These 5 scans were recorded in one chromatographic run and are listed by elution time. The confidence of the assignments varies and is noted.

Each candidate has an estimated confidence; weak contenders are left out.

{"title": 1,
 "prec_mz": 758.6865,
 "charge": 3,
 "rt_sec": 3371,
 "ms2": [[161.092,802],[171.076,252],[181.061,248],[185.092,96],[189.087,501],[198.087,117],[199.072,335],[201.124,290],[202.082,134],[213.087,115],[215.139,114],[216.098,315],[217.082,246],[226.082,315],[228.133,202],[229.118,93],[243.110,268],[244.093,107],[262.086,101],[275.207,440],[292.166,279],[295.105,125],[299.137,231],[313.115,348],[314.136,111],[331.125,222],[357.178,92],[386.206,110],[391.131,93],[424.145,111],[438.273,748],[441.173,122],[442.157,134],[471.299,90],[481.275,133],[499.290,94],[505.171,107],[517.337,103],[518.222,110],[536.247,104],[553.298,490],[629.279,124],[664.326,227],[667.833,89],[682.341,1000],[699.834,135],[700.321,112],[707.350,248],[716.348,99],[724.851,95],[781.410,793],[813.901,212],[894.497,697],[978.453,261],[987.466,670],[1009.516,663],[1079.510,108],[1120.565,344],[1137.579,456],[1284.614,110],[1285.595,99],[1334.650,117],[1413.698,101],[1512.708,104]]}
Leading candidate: none found
Precursor neutral mass: 2273.038 Da

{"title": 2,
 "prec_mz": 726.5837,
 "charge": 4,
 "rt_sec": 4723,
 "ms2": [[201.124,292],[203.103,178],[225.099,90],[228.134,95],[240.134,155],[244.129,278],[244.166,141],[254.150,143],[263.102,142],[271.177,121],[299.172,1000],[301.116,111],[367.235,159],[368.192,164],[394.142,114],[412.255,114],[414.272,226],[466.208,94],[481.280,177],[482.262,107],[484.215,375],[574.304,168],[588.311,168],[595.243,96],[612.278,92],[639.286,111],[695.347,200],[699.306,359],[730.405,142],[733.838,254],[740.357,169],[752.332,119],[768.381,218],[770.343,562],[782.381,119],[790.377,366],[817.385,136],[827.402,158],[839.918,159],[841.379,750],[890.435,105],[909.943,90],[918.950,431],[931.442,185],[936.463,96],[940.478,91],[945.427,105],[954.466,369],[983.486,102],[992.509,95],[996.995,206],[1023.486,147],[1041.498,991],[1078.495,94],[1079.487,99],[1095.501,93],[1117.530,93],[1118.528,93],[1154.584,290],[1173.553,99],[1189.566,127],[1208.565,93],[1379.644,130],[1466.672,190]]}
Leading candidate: unassigned
Precursor neutral mass: 2902.306 Da

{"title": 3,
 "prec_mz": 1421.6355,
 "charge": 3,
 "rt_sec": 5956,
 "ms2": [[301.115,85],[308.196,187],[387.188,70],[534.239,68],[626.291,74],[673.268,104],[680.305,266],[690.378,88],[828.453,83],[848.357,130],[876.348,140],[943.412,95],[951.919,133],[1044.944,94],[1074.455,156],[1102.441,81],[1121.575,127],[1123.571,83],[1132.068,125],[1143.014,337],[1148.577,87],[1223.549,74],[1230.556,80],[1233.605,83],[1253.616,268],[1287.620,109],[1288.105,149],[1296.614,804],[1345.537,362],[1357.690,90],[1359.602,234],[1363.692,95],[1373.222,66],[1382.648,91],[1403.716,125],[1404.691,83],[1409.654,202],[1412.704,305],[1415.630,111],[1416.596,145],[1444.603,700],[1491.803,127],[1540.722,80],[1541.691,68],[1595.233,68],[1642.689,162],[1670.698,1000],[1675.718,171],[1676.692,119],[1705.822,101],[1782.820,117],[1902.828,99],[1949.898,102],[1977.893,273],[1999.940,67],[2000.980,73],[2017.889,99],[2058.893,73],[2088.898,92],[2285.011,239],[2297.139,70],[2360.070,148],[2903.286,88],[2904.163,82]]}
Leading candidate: no confident match
Precursor neutral mass: 4261.885 Da

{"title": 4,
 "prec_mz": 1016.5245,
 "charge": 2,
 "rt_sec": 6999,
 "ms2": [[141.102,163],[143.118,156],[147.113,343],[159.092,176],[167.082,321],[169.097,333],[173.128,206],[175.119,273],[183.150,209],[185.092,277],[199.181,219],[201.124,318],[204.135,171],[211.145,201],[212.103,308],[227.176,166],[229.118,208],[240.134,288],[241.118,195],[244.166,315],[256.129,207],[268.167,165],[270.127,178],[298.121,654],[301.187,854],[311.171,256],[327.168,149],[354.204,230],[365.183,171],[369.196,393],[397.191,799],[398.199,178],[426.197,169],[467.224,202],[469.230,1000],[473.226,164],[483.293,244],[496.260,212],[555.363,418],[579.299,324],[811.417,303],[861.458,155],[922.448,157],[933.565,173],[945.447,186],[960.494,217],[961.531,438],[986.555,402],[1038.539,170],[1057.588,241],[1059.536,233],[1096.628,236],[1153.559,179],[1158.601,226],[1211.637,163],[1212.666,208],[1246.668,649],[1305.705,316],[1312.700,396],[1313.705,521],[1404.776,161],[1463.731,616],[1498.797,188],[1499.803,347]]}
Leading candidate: unknown
Precursor neutral mass: 2031.034 Da

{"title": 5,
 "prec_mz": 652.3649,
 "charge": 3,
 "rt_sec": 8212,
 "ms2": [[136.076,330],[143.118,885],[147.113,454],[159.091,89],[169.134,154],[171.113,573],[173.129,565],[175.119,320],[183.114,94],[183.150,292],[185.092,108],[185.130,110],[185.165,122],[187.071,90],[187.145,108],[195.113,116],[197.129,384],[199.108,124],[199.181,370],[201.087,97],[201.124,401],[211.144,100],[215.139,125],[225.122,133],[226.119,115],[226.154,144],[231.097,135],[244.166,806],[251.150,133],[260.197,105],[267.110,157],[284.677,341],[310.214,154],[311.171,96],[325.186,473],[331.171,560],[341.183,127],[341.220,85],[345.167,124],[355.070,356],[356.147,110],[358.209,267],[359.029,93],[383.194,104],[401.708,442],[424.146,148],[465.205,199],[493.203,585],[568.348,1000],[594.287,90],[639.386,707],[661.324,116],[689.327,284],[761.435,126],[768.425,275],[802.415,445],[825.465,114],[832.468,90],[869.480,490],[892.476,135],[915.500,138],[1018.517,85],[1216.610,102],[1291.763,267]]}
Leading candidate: no peptide assigned
Precursor neutral mass: 1954.073 Da

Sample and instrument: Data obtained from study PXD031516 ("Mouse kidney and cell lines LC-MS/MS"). The material is from Mus musculus. Recorded for this sample: genotype: wild type. The digesting enzyme was trypsin. Fragmentation method: HCD.